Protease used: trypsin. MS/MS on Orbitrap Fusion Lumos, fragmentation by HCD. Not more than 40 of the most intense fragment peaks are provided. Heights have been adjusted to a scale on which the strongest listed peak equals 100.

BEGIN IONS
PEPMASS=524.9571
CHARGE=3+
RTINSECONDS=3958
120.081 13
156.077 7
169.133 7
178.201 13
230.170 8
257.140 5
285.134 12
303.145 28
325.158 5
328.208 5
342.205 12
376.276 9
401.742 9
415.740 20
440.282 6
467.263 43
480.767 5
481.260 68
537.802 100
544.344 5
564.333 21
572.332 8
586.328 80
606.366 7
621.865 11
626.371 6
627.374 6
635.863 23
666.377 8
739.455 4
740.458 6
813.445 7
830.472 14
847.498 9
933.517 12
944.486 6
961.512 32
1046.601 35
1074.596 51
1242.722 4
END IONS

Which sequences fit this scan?
(tmt)-ARPEFMLPVHF (0.99)

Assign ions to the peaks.
b7^2 537.802; b8^2 586.328; b6^2 481.260; b7 1074.596; a7 1046.601; b6 961.512; y2 303.145; b9^2 635.863; b5^2 415.740; b5 830.472; imm F 120.081; a6 933.517; y2-H2O 285.134; b4^2 342.205; b4-NH3 666.377; whole tag 230.170; b5-NH3 813.445; b2-NH3 440.282; b6-NH3 944.486

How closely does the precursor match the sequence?
+0.6 ppm, based on a calculated m/z of 524.9568.

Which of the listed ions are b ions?
b4, b5, b6, b7, b8 and b9.